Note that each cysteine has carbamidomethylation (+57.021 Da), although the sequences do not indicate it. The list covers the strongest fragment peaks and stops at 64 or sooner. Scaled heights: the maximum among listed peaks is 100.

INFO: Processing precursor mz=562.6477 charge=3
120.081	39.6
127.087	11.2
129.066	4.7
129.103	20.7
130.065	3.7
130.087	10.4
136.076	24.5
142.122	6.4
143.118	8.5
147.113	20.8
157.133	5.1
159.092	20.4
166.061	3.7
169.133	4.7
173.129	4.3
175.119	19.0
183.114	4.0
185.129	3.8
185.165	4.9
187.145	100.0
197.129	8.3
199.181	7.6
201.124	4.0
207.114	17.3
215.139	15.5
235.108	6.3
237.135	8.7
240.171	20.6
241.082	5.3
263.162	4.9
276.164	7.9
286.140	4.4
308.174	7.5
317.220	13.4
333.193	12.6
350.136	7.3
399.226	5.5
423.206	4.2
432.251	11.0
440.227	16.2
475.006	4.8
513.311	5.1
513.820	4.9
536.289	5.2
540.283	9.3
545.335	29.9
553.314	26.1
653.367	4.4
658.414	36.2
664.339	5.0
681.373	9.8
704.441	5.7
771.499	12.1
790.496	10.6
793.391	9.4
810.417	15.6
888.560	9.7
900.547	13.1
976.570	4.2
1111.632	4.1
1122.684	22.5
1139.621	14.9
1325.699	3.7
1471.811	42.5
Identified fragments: y1 (147.11) | y2 (333.19) | y8^2 (513.31) | y9 (1122.68) | y12 (1471.81) | b2 (215.14) | y1-H2O (129.10) | y1-NH3 (130.09) | b2-H2O (197.13) | a2 (187.15) | int(IS-CO) (173.13) | int(IS-H2O) (183.11) | int(IS) (201.12) | int(SF-CO) (207.11) | int(SF) (235.11) | int(SFD) (350.14) | imm(F) (120.08) | imm(W) (159.09)
Leading candidate: TISFDPNLRPVLWK (confidence 0.65)

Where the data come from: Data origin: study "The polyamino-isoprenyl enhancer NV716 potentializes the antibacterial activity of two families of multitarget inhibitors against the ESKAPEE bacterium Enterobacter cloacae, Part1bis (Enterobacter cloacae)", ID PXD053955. The sample material stems from Enterobacter cloacae. Conditions of this sample: strain: ATCC 23355; material: cell lysate; extract: streptavidin enrichment of click-labelled proteins. Proteins were digested with trypsin. Mass spectrometer: Q Exactive Plus. Multiply charged fragments may be listed at their singly charged m/z, since the data were charge-deconvoluted.